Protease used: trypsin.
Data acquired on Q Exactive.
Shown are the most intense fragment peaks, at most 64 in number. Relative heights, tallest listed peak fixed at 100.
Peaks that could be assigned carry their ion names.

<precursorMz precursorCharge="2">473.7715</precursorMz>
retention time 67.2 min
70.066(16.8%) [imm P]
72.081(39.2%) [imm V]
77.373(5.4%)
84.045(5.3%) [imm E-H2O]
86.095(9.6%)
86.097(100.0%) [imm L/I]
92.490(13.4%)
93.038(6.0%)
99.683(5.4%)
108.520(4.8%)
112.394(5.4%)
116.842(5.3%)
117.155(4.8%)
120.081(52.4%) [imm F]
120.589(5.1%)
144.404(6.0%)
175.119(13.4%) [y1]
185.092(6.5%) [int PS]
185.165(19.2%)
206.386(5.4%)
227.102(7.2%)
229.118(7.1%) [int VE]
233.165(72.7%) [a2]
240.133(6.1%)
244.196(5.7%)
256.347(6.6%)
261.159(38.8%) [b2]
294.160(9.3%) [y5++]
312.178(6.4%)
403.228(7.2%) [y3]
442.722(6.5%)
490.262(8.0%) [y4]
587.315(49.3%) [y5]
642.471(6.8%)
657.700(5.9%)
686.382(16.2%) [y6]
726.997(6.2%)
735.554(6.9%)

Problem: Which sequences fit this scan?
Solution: FIVPSVER
Confidence: 0.99

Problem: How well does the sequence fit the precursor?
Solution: Error +0.1 ppm vs. calculated m/z 473.7715.

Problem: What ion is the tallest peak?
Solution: m/z 86.097 represents imm L/I, namely the immonium ion of leucine or isoleucine.